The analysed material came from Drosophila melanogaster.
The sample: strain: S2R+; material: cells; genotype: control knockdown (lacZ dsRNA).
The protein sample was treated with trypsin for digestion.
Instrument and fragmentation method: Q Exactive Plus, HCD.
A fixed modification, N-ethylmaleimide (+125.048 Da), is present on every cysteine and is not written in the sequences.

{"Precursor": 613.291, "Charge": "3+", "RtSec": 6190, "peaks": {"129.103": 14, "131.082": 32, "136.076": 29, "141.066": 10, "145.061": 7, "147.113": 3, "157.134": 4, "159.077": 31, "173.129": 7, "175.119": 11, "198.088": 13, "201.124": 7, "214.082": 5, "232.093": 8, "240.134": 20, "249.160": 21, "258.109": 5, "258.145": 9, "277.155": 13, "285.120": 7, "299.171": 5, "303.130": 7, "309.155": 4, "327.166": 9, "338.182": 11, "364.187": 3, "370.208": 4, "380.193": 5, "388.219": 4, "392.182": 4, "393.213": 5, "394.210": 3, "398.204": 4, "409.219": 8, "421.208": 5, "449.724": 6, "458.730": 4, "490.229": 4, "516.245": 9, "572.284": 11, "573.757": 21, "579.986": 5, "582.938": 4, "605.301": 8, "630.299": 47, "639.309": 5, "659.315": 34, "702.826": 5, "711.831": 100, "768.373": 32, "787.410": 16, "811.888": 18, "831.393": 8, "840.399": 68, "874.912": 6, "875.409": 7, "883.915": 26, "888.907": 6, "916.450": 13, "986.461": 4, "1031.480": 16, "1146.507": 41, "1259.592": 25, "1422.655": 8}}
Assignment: ASGSLYLDDEKSYAYR
How sure: 99%
Chemical formula: C81H120N20O29; Theoretical neutral mass: 1836.8530 Da; Explained intensity: 89%; Bond coverage: 15 of 15; Taxon: Drosophila melanogaster; Neutral mass: 1836.851 Da; Residues the ladder does not order: none
Peak identities: 131.082 (a_2) | 136.076 (imm. Y) | 141.066 (b_2-H2O) | 145.061 (internal-SG) | 159.077 (b_2) | 173.129 (internal-SL-CO) | 175.119 (y_1) | 198.088 (b_3-H2O) | 201.124 (internal-SL) | 214.082 (internal-SGS-H2O) | 232.093 (internal-SGS) | 240.134 (internal-EK-H2O) | 249.160 (internal-LY-CO) | 258.145 (internal-EK) | 277.155 (internal-LY) | 285.120 (b_4-H2O) | 303.130 (b_4) | 338.182 (y_2) | 364.187 (internal-SLY) | 392.182 (internal-YLD) | 394.210 (y_6^2) | 398.204 (b_5-H2O) | 409.219 (y_3) | 421.208 (internal-GSLY) | 449.724 (y_7-H2O^2) | 458.730 (y_7^2) | 516.245 (y_8^2) | 572.284 (y_4) | 573.757 (y_9^2) | 630.299 (y_10^2) | 659.315 (y_5) | 702.826 (y_11-H2O^2) | 711.831 (y_11^2) | 768.373 (y_12^2) | 787.410 (y_6) | 811.888 (y_13^2) | 831.393 (y_14-H2O^2) | 840.399 (y_14^2) | 874.912 (y_15-H2O^2) | 875.409 (y_15-NH3^2) | 883.915 (y_15^2) | 916.450 (y_7) | 1031.480 (y_8) | 1146.507 (y_9) | 1259.592 (y_10) | 1422.655 (y_11)